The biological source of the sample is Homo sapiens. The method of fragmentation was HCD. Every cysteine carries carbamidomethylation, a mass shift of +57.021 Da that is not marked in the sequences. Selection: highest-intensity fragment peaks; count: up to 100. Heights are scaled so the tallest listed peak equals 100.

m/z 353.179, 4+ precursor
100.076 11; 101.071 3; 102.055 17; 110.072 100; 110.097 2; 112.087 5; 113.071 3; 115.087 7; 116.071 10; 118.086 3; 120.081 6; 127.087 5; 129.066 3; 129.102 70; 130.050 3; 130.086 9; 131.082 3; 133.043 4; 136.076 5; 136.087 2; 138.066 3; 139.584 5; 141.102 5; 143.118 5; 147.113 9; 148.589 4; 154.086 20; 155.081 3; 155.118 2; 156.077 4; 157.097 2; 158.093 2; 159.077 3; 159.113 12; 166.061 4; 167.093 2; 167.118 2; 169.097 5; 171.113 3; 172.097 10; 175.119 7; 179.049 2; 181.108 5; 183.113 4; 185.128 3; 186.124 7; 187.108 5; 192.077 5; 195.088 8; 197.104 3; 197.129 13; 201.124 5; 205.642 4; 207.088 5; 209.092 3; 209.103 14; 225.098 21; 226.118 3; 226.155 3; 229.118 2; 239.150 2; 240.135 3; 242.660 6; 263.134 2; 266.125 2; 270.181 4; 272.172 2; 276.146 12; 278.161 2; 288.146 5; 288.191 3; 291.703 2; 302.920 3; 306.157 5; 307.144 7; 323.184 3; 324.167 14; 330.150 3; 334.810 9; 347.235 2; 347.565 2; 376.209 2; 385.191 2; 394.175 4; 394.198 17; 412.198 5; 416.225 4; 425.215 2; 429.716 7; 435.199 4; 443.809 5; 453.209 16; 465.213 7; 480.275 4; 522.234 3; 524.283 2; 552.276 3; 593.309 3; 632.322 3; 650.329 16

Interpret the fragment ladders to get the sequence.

Precursor (4+) at m/z 353.179: neutral mass 1408.687 Da.

y ladder, starting at 19.018 for water plus a proton, read from the C-terminus:
y1 147.113: +128.095 = K
y2 307.144: +160.031 = C(+57.02)
y3 394.175: +87.031 = S
y4 465.213: +71.038 = A
y5 593.309: +128.096 = K
y6 650.329: +57.020 = G
MH+ minus the last y ion: 759.37 = residues not identified by this step

b ladder, read from the N-terminal end, beginning with a proton (1.007):
b2 225.098: +224.091 = a gap (could be H + S, in either order)
b3 324.167: +99.069 = V
b4 453.209: +129.042 = E
b5 552.276: +99.067 = V

Between the cleavages of b 552.276 and y 650.329, by the precursor mass: 208.10 = a gap (could be A + H, in either order)

Sequence with mass gaps: [gap 224.091]VEV[gap 208.10]GKASCK.

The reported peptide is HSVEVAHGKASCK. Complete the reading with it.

HS weighs 224.091, for the gap of 224.091.
AH weighs 208.096, for the gap of 208.10.
Total: 1408.688 Da calculated, 1408.687 Da from the precursor.

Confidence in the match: near certain
Ions assigned: 110.07 immonium H | 129.10 y1-H2O | 225.10 b2 | 102.06 immonium E | 394.20 y7++ | 650.33 y6 | 453.21 b4 | 324.17 b3 | 130.09 y1-NH3 | 147.11 y1 | 465.21 y4 | 307.14 y2 | 429.72 y8++ | 306.16 b3-H2O | 207.09 b2-H2O | 394.18 y3 | 435.20 b4-H2O | 133.04 immonium C(cam) | 323.18 int. HGK | 632.32 y6-H2O | 197.10 a2 | 552.28 b5 | 593.31 y5 | 524.28 a5 | 425.22 a4 | 385.19 y7-H2O++ | 266.13 int. AHG | 263.13 y7+++